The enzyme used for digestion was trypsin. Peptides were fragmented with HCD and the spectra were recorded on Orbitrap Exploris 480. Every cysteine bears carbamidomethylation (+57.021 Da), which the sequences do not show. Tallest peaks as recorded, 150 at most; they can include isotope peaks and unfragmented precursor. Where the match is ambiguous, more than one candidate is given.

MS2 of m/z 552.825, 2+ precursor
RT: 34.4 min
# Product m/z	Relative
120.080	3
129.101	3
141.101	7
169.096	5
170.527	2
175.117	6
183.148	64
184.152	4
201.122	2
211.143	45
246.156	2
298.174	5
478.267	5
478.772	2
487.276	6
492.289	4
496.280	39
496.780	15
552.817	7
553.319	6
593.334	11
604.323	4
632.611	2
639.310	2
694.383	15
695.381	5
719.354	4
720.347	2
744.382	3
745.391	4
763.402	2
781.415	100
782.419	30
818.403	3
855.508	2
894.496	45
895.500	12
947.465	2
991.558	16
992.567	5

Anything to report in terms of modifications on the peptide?
No, none to report.

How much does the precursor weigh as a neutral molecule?
Neutral mass: 1103.635 Da; formula: (m/z − 1.00728) × 2.

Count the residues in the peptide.
The peptide has 10 residues.

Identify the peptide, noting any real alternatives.
1. LPISTTFVAR (confidence 99%)

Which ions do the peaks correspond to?
y1 at 175.117; y2 at 246.156; y4 at 492.289; y5 at 593.334; y6 at 694.383; y7 at 781.415; y8 at 894.496; y9 at 991.558; y9++ at 496.280; b2 at 211.143; y7-H2O at 763.402; y9-H2O++ at 487.276; a2 at 183.148; precursor++ at 552.817; IS internal at 201.122; PIS internal at 298.174; immonium F at 120.080; a2 M+1 at 184.152; y9++ M+1 at 496.780; precursor++ M+1 at 553.319; y6 M+1 at 695.381; y7 M+1 at 782.419; y8 M+1 at 895.500; y9 M+1 at 992.567